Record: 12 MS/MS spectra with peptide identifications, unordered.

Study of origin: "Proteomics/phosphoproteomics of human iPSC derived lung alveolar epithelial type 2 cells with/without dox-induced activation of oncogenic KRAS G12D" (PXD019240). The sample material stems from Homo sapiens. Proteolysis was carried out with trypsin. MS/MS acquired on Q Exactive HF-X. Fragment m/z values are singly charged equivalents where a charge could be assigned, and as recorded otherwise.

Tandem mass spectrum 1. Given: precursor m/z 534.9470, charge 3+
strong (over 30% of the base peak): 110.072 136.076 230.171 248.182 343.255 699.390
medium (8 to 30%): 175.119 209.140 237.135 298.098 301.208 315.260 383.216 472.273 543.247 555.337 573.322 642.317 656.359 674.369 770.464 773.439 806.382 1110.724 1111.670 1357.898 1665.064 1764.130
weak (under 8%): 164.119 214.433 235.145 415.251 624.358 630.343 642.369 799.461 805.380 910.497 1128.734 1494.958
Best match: (tmt)-LPDSGVYVC(cam)HAR (near certain)
Formula: C67[13C]4H112N19[15N]O20S
Intensity explained: 57%
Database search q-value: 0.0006
Species: Homo sapiens
Peaks accounted for: 175.119 is y1, 383.216 is y3, 543.247 is y4, 642.317 is y5, 805.380 is y6, 343.255 is b1, 555.337 is b3, 642.369 is b4, 699.390 is b5, 624.358 is b4-H2O, 315.260 is a1, 298.098 is internal-C(cam)H, 110.072 is imm(H), 136.076 is imm(Y), 230.171 is tag ion

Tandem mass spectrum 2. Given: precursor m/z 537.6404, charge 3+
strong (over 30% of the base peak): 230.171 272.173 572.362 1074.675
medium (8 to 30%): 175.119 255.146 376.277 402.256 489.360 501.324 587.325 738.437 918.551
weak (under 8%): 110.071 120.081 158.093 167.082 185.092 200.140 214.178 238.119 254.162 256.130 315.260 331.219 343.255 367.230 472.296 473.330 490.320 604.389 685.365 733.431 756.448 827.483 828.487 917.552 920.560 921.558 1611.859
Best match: (tmt)-TAVAPSAVNLADPR (near certain)
Formula: C67[13C]4H120N19[15N]O22
Intensity explained: 65%
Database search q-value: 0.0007
Species: Homo sapiens
Peaks accounted for: 175.119 is y1, 272.173 is y2, 685.365 is y6, 331.219 is b1, 402.256 is b2, 501.324 is b3, 572.362 is b4, 756.448 is b6, 827.483 is b7, 158.093 is y1-NH3, 254.162 is y2-H2O, 255.146 is y2-NH3, 738.437 is b6-H2O, 473.330 is a3, 167.082 is internal-PS-H2O, 185.092 is internal-PS, 238.119 is internal-APS-H2O, 256.130 is internal-APS, 230.171 is tag ion

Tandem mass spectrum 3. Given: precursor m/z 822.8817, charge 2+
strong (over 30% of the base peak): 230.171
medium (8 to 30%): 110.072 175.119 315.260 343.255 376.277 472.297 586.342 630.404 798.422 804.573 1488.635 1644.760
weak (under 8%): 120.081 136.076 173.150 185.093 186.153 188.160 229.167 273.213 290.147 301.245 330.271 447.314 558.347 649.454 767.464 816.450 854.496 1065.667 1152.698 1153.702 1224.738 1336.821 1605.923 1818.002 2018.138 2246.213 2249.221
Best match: (tmt)-IELC(cam)AYSC(cam)EDR (near certain)
Formula: C65[13C]4H110N17[15N]O24S2
Intensity explained: 45%
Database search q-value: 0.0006
Species: Homo sapiens
Peaks accounted for: 175.119 is y1, 290.147 is y2, 343.255 is b1, 472.297 is b2, 816.450 is b5, 315.260 is a1, 1644.760 is p, 136.076 is imm(Y), 230.171 is tag ion

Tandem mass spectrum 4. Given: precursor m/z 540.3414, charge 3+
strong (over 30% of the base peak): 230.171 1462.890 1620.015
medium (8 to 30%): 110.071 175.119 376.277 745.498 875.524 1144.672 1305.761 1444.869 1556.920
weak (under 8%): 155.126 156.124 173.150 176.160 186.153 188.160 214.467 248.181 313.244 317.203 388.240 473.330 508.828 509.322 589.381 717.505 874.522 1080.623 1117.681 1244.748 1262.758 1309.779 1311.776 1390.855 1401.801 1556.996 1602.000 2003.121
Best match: (tmt)-SAK(tmt)PSTNVK(tmt) (very likely)
Formula: C63[13C]12H130N15[15N]3O20
Intensity explained: 26%
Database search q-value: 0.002
Species: Homo sapiens
Peaks accounted for: 376.277 is y1, 874.522 is y6, 317.203 is b1, 388.240 is b2, 745.498 is b3, 1144.672 is b7, 717.505 is a3, 230.171 is tag ion

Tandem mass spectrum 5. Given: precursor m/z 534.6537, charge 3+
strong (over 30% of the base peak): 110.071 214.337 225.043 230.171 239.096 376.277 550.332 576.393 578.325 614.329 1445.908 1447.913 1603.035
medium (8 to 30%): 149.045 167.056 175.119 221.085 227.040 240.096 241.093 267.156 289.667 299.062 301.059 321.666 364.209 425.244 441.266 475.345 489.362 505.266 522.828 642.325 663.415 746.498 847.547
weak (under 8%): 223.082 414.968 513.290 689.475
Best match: (tmt)-M(ox)QHITGLTVK(tmt) (near certain)
Formula: C65[13C]8H126N16[15N]2O19S
Intensity explained: 40%
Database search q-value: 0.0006
Species: Homo sapiens
Peaks accounted for: 376.277 is y1, 475.345 is y2, 576.393 is y3, 689.475 is y4, 746.498 is y5, 847.547 is y6, 505.266 is b2, 642.325 is b3, 321.666 is b3²⁺, 441.266 is b2-CH4SO, 578.325 is b3-CH4SO, 614.329 is a3, 110.071 is imm(H), 230.171 is tag ion

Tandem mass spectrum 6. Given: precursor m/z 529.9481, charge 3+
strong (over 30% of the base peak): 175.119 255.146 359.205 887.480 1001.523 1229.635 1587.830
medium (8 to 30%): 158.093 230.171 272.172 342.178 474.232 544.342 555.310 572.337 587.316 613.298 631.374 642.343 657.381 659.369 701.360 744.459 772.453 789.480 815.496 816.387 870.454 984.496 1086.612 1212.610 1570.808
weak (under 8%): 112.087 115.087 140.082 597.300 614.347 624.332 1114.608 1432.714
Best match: (tmt)-RGESLDNLDSPR (near certain)
Formula: C62[13C]4H111N20[15N]O24
Intensity explained: 90%
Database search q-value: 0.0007
Species: Homo sapiens
Peaks accounted for: 175.119 is y1, 272.172 is y2, 359.205 is y3, 474.232 is y4, 587.316 is y5, 701.360 is y6, 816.387 is y7, 572.337 is b3, 659.369 is b4, 772.453 is b5, 887.480 is b6, 1001.523 is b7, 1114.608 is b8, 1229.635 is b9, 158.093 is y1-NH3, 255.146 is y2-NH3, 342.178 is y3-NH3, 555.310 is b3-NH3, 642.343 is b4-NH3, 870.454 is b6-NH3, 984.496 is b7-NH3, 1212.610 is b9-NH3, 544.342 is a3, 631.374 is a4, 744.459 is a5, 1086.612 is a8, 1587.830 is p, 112.087 is imm(R-NH3), 230.171 is tag ion

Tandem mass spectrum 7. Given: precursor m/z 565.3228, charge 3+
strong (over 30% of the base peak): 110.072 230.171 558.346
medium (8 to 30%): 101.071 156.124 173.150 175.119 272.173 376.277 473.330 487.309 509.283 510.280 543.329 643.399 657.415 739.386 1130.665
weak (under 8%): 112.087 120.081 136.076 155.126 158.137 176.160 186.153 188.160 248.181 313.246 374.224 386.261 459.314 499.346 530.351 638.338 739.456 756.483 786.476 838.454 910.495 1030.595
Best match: (tmt)-SGLAVQAVTQHTPR (near certain)
Formula: C70[13C]4H125N22[15N]O22
Intensity explained: 68%
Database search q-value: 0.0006
Species: Homo sapiens
Peaks accounted for: 175.119 is y1, 272.173 is y2, 510.280 is y4, 638.338 is y5, 739.386 is y6, 838.454 is y7, 374.224 is b2, 487.309 is b3, 558.346 is b4, 657.415 is b5, 459.314 is a3, 530.351 is a4, 101.071 is imm(Q), 110.072 is imm(H), 112.087 is imm(R-NH3), 230.171 is tag ion

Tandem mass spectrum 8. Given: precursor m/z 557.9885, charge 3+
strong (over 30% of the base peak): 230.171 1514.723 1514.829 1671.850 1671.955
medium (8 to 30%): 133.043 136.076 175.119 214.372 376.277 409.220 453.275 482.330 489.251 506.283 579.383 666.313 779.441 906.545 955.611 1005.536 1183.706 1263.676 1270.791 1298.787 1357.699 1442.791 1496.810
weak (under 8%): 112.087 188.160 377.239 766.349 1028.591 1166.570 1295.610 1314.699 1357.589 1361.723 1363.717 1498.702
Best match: (tmt)-GSDSFK(tmt)SEK(tmt) (very likely)
Formula: C65[13C]12H125N14[15N]3O23
Intensity explained: 27%
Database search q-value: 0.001
Species: Homo sapiens
Peaks accounted for: 376.277 is y1, 1183.706 is y6, 489.251 is b3, 1671.955 is p, 230.171 is tag ion

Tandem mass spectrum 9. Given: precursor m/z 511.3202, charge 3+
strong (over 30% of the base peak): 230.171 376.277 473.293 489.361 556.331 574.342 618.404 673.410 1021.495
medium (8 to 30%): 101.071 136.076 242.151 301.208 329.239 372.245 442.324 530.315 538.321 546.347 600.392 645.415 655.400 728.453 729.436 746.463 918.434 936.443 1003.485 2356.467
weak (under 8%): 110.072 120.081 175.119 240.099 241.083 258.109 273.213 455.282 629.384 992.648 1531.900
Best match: (tmt)-AATTVLQELK(tmt) (near certain)
Formula: C63[13C]8H124N14[15N]2O20
Intensity explained: 74%
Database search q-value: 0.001
Species: Homo sapiens
Peaks accounted for: 376.277 is y1, 489.361 is y2, 618.404 is y3, 746.463 is y4, 301.208 is b1, 372.245 is b2, 473.293 is b3, 574.342 is b4, 673.410 is b5, 600.392 is y3-H2O, 728.453 is y4-H2O, 729.436 is y4-NH3, 455.282 is b3-H2O, 556.331 is b4-H2O, 655.400 is b5-H2O, 273.213 is a1, 546.347 is a4, 645.415 is a5, 240.099 is internal-QE-H2O, 242.151 is internal-LQ, 258.109 is internal-QE, 101.071 is imm(Q), 230.171 is tag ion

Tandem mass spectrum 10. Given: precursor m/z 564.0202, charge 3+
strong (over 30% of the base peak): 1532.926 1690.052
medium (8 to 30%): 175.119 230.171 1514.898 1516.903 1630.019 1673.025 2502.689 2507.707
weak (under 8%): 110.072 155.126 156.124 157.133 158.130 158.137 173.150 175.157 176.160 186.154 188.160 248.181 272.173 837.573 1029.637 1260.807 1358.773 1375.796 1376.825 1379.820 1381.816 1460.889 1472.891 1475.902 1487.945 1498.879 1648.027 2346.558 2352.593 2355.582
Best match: (tmt)-AEK(tmt)LEK(tmt)ER (very likely)
Formula: C66[13C]12H135N16[15N]3O21
Intensity explained: 38%
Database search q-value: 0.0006
Species: Homo sapiens
Peaks accounted for: 175.119 is y1, 1260.807 is y6, 1029.637 is b5, 1498.879 is b7-NH3, 1690.052 is p, 230.171 is tag ion

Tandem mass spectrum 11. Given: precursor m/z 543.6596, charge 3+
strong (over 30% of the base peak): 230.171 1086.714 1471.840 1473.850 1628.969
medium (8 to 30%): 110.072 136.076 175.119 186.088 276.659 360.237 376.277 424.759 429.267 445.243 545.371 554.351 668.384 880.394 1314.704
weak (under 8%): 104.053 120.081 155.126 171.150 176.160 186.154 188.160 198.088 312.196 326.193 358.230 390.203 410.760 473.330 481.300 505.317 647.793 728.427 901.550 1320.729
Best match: (tmt)-C(cam)K(tmt)TIYEK(tmt) (very likely)
Formula: C65[13C]12H128N13[15N]3O19S
Intensity explained: 42%
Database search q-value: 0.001
Species: Homo sapiens
Peaks accounted for: 376.277 is y1, 505.317 is y2, 668.384 is y3, 390.203 is b1, 424.759 is b3²⁺, 481.300 is b4²⁺, 1628.969 is p, 136.076 is imm(Y), 230.171 is tag ion

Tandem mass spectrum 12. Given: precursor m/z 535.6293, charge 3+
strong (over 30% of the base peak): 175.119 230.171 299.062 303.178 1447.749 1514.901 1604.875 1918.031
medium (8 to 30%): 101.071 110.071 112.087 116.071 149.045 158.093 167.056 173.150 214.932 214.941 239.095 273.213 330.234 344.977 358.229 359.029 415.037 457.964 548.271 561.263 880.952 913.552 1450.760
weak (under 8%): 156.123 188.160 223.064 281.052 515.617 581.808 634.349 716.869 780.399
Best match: (tmt)-TC(cam)GPYHK(tmt)QR (very likely)
Formula: C64[13C]8H115N19[15N]2O18S
Intensity explained: 35%
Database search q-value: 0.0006
Species: Homo sapiens
Peaks accounted for: 175.119 is y1, 303.178 is y2, 548.271 is b3, 158.093 is y1-NH3, 1604.875 is p, 101.071 is imm(Q), 110.071 is imm(H), 112.087 is imm(R-NH3), 230.171 is tag ion